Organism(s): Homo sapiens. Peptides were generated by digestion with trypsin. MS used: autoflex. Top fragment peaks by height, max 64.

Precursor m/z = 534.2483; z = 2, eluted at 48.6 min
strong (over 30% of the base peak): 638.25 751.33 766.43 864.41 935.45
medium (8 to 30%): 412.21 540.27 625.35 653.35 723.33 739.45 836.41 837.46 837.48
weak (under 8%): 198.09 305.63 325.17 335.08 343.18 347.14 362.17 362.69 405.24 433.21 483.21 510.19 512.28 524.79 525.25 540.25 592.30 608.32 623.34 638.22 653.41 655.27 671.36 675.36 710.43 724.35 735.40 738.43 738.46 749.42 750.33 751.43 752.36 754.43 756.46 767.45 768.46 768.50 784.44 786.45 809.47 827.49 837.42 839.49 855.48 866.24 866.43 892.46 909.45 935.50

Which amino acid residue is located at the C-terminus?
Residue: asparagine (N).

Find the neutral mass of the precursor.
That works out to 1066.482 Da: (m/z − 1.00728) × 2.

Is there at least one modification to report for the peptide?
Yes (phosphorylation on S3).

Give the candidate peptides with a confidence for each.
RWS[+79.9663]QLLAN
Reliability: confident, 98%

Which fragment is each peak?
b2-H2O (325.17) | b2 (343.18) | b3-H3PO4 (412.21) | b3 (510.19) | precursor-H2O 2+ (525.25) | b4-H3PO4 (540.27) | b4 (638.25) | b5-H3PO4 (653.35) | b5 (751.33) | b6-H3PO4 (766.43) | b7-H3PO4 (837.48) | b6 (864.41) | b7 (935.45)

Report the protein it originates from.
Spectrin alpha chain, non-erythrocytic 1 (SPTAN1, Q13813), residues 2064 to 2071.

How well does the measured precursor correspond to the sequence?
The m/z should be 534.2553 in theory, so the error is -13.1 ppm.

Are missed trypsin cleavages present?
After R1; 1 in total.